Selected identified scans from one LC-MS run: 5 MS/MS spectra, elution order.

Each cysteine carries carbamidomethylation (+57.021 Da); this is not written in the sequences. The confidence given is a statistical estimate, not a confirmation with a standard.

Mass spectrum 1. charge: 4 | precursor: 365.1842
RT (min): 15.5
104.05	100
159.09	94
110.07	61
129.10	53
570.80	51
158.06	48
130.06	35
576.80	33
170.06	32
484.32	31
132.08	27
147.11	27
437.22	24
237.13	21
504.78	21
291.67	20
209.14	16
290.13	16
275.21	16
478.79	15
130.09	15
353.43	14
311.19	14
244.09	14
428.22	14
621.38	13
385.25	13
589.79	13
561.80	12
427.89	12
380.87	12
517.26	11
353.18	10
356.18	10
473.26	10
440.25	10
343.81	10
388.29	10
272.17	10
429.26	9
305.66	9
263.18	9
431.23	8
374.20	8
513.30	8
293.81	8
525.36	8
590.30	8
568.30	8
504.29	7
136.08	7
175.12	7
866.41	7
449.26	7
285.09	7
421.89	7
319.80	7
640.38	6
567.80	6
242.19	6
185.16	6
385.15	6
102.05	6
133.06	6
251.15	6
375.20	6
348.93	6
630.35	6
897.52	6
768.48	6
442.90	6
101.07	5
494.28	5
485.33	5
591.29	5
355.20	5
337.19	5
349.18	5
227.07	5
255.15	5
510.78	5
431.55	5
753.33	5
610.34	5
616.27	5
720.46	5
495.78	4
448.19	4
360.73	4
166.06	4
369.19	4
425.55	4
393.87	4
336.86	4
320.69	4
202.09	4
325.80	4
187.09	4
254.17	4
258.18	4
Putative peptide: MWDQEKDHLKK 0.99
Calculated mass: 1456.7133 Da
Protein: NADPH-dependent 3-demethoxyubiquinone 3-hydroxylase, mitochondrial (COQ7, Q99807)
Protein's organism: Homo sapiens
Annotated peaks: 147.11 y1 +K | 275.21 y2 +K | 388.29 y3 +L | 525.36 y4 +H | 263.18 y4 2+ | 640.38 y5 +D | 320.69 y5 2+ | 768.48 y6 +K | 897.52 y7 +E | 449.26 y7 2+ | 513.30 y8 2+ +Q | 570.80 y9 2+ +D | 380.87 y9 3+ | 442.90 y10 3+ +W | 129.10 y1-H2O | 130.09 y1-NH3 | 258.18 y2-NH3 | 440.25 y7-H2O 2+ | 504.29 y8-H2O 2+ | 504.78 y8-NH3 2+ | 561.80 y9-H2O 2+ | 290.13 a2 | 494.28 int KDHL | 101.07 Imm-Q | 102.05 Imm-E | 104.05 Imm-M | 110.07 Imm-H | 159.09 Imm-W
Probable co-eluting peptide: HVHVHVLPR, charge 3, m/z 365.22; its peaks: 175.12 y1 | 237.13 b2 | 272.17 y2 | 374.20 b3 | 385.25 y3 | 473.26 b4 | 621.38 y5

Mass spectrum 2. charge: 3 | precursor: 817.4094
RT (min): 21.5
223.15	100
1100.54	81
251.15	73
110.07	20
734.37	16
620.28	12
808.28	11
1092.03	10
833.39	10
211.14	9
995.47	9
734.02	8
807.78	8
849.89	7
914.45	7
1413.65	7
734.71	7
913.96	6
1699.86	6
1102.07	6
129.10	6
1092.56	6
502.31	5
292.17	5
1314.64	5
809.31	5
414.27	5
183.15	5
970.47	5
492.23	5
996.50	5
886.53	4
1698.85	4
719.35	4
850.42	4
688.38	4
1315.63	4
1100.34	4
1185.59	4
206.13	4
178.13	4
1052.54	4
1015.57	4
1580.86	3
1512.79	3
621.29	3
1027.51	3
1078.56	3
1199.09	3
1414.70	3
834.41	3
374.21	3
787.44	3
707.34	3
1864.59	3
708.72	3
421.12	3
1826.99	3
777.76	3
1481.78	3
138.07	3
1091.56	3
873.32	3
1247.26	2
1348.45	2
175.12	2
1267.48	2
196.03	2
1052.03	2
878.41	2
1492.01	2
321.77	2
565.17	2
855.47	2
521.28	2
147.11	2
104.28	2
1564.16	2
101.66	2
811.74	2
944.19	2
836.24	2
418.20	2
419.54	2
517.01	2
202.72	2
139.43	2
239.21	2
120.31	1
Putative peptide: HIPLYKGEVVENTHNVGAGGCAK 0.99
Calculated mass: 2449.2172 Da
Protein: Gastrokine-2 (GKN2, Q86XP6)
Protein's organism: Homo sapiens
Annotated peaks: 147.11 y1 +K | 492.23 y5 | 620.28 y7 +GA | 719.35 y8 +V | 833.39 y9 +N | 1413.65 y14 | 707.34 y14 2+ | 849.89 y17 2+ +GEV | 913.96 y18 2+ +K | 995.47 y19 2+ +Y | 1052.03 y20 2+ +L | 1100.54 y21 2+ +P | 251.15 b2 +HI | 129.10 y1-H2O | 1091.56 y21-H2O 2+ | 1092.03 y21-NH3 2+ | 223.15 a2 | 811.74 prec-NH3 3+ | 183.15 int IP-CO | 211.14 int IP | 292.17 int YK | 374.21 int PLY | 110.07 Imm-H | 1052.54 y20 2+ 13C

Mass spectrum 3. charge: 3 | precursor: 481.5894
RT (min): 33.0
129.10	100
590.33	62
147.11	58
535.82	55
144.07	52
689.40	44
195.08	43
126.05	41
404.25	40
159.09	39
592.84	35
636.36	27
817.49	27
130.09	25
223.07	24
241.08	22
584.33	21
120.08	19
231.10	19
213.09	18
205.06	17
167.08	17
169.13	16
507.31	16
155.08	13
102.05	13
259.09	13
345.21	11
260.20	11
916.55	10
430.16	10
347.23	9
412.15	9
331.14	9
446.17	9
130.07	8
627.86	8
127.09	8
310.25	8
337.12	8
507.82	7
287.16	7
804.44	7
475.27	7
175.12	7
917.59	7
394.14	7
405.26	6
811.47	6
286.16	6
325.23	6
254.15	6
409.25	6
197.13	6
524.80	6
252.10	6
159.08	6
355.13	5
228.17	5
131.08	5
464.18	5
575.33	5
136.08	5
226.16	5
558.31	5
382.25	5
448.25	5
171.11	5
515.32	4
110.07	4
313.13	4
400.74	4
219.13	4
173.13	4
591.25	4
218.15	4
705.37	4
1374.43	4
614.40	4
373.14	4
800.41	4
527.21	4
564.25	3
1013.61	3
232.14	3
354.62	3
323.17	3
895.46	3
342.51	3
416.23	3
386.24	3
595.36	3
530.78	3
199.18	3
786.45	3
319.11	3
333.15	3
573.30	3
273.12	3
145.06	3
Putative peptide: (+42.01)-ESNGPVKVWGSIK 0.99
Calculated mass: 1441.7565 Da
Protein: Superoxide dismutase [Cu-Zn] (SOD1, P00441)
Protein's organism: Homo sapiens
Annotated peaks: 147.11 y1 +K | 260.20 y2 +I | 347.23 y3 +S | 404.25 y4 +G | 590.33 y5 +W | 689.40 y6 +V | 817.49 y7 +K | 409.25 y7 2+ | 916.55 y8 +V | 1013.61 y9 +P | 507.31 y9 2+ | 535.82 y10 2+ +G | 592.84 y11 2+ +N | 636.36 y12 2+ +S | 259.09 b2 +(+42.01)-ES | 373.14 b3 +N | 430.16 b4 +G | 527.21 b5 +P | 129.10 y1-H2O | 130.09 y1-NH3 | 386.24 y4-H2O | 573.30 y5-NH3 | 287.16 y5-NH3 2+ | 400.74 y7-NH3 2+ | 584.33 y11-NH3 2+ | 241.08 b2-H2O | 355.13 b3-H2O | 412.15 b4-H2O | 144.07 a1 | 231.10 a2 | 127.09 int GP-CO | 145.06 int GS | 155.08 int GP | 169.13 int PV-CO | 197.13 int PV | 228.17 int VK | 254.15 int GPV | 286.16 int VW | 313.13 int WGS-H2O | 325.23 int PVK | 331.14 int WGS | 102.05 Imm-E | 159.09 Imm-W

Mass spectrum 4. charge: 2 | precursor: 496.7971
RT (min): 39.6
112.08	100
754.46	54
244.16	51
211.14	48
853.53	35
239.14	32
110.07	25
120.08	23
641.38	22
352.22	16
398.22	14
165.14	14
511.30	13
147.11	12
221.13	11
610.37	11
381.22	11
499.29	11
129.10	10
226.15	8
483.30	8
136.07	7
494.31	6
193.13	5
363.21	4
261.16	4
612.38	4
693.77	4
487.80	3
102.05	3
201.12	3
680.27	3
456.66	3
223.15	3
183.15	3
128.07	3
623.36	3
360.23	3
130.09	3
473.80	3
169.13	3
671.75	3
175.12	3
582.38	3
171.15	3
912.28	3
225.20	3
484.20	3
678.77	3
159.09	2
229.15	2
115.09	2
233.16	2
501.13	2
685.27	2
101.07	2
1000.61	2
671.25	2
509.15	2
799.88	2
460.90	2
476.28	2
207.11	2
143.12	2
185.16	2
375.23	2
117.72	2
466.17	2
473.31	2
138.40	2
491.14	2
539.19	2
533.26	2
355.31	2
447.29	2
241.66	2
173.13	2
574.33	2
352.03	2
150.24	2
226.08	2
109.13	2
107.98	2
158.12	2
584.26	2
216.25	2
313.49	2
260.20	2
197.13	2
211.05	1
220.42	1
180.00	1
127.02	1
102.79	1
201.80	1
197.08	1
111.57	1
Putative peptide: (+42.01)-PVIFLHPK 0.99
Calculated mass: 991.5855 Da
Protein: Methylmalonyl-CoA epimerase, mitochondrial (MCEE, Q96PE7)
Protein's organism: Homo sapiens
Annotated peaks: 147.11 y1 +K | 244.16 y2 +P | 381.22 y3 +H | 494.31 y4 +L | 641.38 y5 +F | 754.46 y6 +I | 853.53 y7 +V | 239.14 b2 +(+42.01)-PV | 352.22 b3 +I | 499.29 b4 +F | 129.10 y1-H2O | 130.09 y1-NH3 | 226.15 y2-H2O | 363.21 y3-H2O | 221.13 b2-H2O | 112.08 a1 | 211.14 a2 | 233.16 int IF-CO | 261.16 int IF | 360.23 int VIF | 398.22 int FLH | 473.31 int VIFL | 511.30 int IFLH | 110.07 Imm-H | 120.08 Imm-F

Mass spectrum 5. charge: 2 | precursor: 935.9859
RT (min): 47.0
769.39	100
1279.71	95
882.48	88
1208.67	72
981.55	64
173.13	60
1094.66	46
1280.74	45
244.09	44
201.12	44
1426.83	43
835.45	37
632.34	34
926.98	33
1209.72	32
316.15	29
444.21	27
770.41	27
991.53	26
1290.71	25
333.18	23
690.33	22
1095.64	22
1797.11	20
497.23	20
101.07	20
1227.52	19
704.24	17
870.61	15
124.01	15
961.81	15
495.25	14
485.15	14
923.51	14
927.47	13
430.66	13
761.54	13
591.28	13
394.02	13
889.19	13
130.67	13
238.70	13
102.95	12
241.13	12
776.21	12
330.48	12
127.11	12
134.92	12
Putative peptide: SIDQFANLVLHQTVER via the M+1 peak 0.90
Calculated mass: 1868.9745 Da
Protein: U6 snRNA-associated Sm-like protein LSm1 (LSM1, O15116)
Protein's organism: Homo sapiens
Annotated peaks: 632.34 y5 | 769.39 y6 +H | 882.48 y7 +L | 981.55 y8 +V | 1208.67 y10 +NL | 1279.71 y11 +A | 835.45 y14 2+ +DQF | 201.12 b2 +SI | 316.15 b3 +D | 444.21 b4 +Q | 591.28 b5 +F | 173.13 a2 | 926.98 prec-NH3 2+ | 244.09 int DQ | 101.07 Imm-Q

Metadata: The sample was sourced from Homo sapiens. The protein sample was treated with trypsin for digestion. The technique used to fragment the peptides was HCD.